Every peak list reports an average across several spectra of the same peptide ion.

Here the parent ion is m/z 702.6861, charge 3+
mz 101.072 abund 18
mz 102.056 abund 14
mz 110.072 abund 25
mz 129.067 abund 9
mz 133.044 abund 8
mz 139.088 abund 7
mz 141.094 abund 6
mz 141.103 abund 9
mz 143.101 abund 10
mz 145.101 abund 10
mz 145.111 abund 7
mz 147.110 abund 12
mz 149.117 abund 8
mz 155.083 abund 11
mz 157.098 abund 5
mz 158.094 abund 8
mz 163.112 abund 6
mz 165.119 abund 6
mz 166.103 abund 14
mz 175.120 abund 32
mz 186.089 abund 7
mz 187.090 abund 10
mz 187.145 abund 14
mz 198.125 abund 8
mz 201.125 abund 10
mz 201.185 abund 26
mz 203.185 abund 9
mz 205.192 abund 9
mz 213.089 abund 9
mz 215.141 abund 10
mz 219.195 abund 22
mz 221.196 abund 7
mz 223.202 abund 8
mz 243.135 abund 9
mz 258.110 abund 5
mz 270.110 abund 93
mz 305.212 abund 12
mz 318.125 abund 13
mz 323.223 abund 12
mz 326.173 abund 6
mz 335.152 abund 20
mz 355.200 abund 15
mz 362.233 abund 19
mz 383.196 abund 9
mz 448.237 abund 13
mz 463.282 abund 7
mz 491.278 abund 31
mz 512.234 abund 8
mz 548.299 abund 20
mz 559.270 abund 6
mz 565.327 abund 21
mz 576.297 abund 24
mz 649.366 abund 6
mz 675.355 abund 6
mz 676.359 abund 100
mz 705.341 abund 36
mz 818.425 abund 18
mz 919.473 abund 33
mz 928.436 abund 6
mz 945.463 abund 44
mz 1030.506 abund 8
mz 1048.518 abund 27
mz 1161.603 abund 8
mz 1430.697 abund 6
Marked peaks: 175.120 = y1 +R, 335.152 = y2 +C(cam), 448.237 = y3 +L, 576.297 = y4 +Q, 705.341 = y5 +E, 818.425 = y6 +L, 919.473 = y7 +T, 1048.518 = y8 +E, 1161.603 = y9 +I, 1430.697 = y12 +PGD, 362.233 = b1 +(itraq8)-G, 491.278 = b2 +E, 548.299 = b3 +G, 676.359 = b4 +Q, 945.463 = b7 +PGD, 158.094 = y1-NH3, 318.125 = y2-NH3, 559.270 = y4-NH3, 1030.506 = y8-H2O, 928.436 = b7-NH3, 463.282 = a2, 155.083 = int(PG), 186.089 = int(GQ), 187.145 = int(TL-CO), 215.141 = int(TL), 243.135 = int(IE), 258.110 = int(EQ), 270.110 = int(PGD), 383.196 = int(PGDI), 512.234 = int(PGDIE), 101.072 = immonium Q, 102.056 = immonium E, 133.044 = immonium C(cam), 305.212 = intact tag
Peptide call: (itraq8)-GEGQPGDIETLEQLC(cam)R (confidence 99%)
Modifications: an iTRAQ 8-plex tag on the N-terminus and carbamidomethylation on C15
Protein match: NADH-quinone oxidoreductase subunit F (nuoF, P31979)
Organism: Escherichia coli
Order taken from the database: P5-D7

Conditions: Sample: Escherichia coli. These are HCD spectra.